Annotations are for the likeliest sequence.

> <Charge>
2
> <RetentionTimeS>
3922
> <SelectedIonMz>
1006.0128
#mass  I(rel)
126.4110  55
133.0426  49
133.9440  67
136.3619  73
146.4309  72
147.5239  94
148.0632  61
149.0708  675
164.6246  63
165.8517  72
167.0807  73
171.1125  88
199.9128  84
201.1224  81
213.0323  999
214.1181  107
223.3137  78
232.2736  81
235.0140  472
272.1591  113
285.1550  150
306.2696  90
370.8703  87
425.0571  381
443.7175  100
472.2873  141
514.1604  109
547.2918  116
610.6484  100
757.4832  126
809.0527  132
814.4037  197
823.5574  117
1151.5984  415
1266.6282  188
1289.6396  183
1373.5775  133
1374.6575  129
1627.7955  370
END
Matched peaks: 472.2873 -> y4, 1151.5984 -> y11, 1266.6282 -> y12, 1627.7955 -> y15, 814.4037 -> y15²⁺, 214.1181 -> b3, 285.1550 -> int GGVA
Assignment: VGGVAPTYDSISSAAYPISR (good, 90%)
Precursor error: +2.6 ppm | Share of listed intensity explained: 23% | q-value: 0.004 | Species: Candidatus Thiodictyon | Observed mass: 2010.011 Da | Stretches of unproven order: V1-G3, V4-A5, P6-Y8, S10-Y16, P17-R20

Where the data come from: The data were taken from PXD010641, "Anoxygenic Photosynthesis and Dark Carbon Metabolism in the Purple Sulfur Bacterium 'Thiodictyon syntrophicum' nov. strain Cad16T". Sampled organism(s): Candidatus Thiodictyon syntrophicum str. Cad16. Sample details: strain: Cad16T; genome: GCA_002813775.1; material: cells from in situ dialysis bag culture; medium: autotrophic Pfennig's medium II; setting: Lake Cadagno chemocline, in situ. Digestion enzyme: trypsin. For these measurements the instrument was Q Exactive and fragmentation was done by HCD.